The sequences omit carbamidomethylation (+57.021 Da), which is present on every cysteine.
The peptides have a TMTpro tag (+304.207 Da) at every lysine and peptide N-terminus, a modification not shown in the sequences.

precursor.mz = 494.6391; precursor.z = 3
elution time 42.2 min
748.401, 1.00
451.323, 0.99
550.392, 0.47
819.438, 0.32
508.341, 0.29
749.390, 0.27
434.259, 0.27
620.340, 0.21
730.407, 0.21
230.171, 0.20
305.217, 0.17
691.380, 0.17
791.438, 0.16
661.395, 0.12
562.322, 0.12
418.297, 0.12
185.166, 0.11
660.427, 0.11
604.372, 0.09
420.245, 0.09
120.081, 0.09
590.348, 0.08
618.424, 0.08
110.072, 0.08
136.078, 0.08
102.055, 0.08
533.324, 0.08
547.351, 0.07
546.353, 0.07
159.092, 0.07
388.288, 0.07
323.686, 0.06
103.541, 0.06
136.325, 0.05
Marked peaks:
- b4+, 748.40
- y1+, 451.32
- y2+, 550.39
- b5+, 819.44
- b1+, 434.26
- b2+, 620.34
- intact tag, 305.22
- b3+, 691.38
- a5+, 791.44
- imm(E), 102.06
- imm(W), 159.09
Top candidate: EWAGALVK
ID confidence: 0.99
Close rivals: none
Theoretical neutral mass: 1480.8899 Da
Precursor error: +3.8 ppm
Matched intensity: 60%
Cleavages seen: 7 of 7
Protein's organism: Mus musculus

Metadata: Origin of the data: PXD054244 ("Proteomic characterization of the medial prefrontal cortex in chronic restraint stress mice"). Sample: Mus musculus. The sample: material: medial prefrontal cortex. Proteolysis: trypsin. Acquired on Orbitrap Fusion Lumos.